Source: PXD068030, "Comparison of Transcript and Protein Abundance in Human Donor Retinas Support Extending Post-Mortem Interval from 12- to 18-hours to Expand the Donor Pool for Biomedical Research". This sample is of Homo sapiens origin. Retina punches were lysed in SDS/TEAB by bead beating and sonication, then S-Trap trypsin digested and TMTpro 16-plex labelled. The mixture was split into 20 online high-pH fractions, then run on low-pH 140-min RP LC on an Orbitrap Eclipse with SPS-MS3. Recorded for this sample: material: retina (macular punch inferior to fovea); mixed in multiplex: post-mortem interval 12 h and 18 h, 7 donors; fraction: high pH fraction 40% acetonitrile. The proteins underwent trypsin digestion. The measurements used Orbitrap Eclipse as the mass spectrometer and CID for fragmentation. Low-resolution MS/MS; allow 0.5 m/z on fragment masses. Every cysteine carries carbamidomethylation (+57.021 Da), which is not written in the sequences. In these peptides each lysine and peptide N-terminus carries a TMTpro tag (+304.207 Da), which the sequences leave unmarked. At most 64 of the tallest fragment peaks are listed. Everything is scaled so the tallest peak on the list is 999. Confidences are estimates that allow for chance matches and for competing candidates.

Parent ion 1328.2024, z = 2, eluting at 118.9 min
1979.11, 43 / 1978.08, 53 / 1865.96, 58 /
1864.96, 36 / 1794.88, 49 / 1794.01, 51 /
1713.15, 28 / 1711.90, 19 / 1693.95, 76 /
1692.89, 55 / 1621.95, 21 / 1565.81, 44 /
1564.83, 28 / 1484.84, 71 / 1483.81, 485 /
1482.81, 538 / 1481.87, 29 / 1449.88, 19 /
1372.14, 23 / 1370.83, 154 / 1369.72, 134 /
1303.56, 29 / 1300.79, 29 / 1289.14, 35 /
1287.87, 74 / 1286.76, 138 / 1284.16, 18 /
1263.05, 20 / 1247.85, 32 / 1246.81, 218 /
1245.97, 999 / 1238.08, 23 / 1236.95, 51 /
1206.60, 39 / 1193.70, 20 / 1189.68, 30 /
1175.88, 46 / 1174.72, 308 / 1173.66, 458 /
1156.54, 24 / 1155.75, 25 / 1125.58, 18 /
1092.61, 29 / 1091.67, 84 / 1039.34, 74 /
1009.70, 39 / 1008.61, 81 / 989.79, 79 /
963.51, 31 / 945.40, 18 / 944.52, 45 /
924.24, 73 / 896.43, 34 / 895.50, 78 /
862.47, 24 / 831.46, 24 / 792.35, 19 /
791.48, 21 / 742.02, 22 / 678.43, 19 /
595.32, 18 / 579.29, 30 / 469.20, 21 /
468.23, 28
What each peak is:
- 579.29: y5
- 678.43: y6 +V
- 791.48: y7 +L
- 862.47: y8 +A
- 963.51: y9 +T
- 1173.66: y11 +PL
- 1286.76: y12 +L
- 1449.88: y13 +Y
- 1564.83: y14 +D
- 1711.90: y15 +F
- 468.23: b1 +Y
- 831.46: b4 +FTD
- 944.52: b5 +L
- 1091.67: b6 +F
- 1206.60: b7 +D
- 1369.72: b8 +Y
- 1482.81: b9 +L
- 1692.89: b11 +PL
- 1794.01: b12 +T
- 1864.96: b13 +A
- 1978.08: b14 +L
- 1155.75: y11-H2O
- 1693.95: y15-H2O
- 945.40: b5 13C
- 1092.61: b6 13C
- 1174.72: y11 13C
- 1287.87: y12 13C
- 1483.81: b9 13C
- 1794.88: b12 13C
- 1979.11: b14 13C
Call: YFTDLFDYLPLTALVDGQIF, high
Chemical formula: C123[13C]7H188N22[15N]2O35
Mass error: +2.2 ppm
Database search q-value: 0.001